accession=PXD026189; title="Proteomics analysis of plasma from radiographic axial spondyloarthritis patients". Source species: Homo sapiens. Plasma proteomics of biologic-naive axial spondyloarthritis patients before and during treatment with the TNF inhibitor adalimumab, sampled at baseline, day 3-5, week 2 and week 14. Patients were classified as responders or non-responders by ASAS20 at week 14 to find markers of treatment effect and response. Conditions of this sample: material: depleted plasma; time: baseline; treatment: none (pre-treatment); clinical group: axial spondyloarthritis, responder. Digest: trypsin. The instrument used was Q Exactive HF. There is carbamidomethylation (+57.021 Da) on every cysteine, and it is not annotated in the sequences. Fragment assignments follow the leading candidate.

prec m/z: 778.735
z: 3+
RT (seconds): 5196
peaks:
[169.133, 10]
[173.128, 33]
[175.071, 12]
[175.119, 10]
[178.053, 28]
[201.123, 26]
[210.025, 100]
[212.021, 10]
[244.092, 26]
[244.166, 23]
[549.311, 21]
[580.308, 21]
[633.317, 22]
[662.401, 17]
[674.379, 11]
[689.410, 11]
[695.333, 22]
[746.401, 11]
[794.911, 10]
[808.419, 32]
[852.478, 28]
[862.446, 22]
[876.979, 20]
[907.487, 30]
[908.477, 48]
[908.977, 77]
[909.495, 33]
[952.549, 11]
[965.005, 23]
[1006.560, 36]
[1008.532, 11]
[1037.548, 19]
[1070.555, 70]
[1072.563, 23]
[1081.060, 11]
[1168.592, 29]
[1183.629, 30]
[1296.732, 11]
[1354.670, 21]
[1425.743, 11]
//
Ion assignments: 175.071 is b(2), 244.092 is b(3)-H2O, 580.308 is y(5), 695.333 is y(6), 794.911 is y(13) 2+, 808.419 is y(7), 907.487 is y(8), 908.477 is y(16) 2+, 908.977 is y(16) 2+ iso1, 965.005 is y(17) 2+, 1008.532 is y(18) 2+, 1070.555 is y(9), 1183.629 is y(10), 1296.732 is y(11), 1425.743 is y(12)
Rank 1: SSSGSLGGLYELIYVLDKASM(+15.99)K [99%]
Modified residues: oxidation on M21
Calculated monoisotopic mass: 2333.1825 Da
Matched intensity: 42%
Bonds covered: 13 of 21
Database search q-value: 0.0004
Protein: Complement component C9 (C9, P02748)
Position in protein: 347-368
Observed mass: 2333.183 Da
Order not shown by the fragments: S3-G4, G7-L9, K18-K22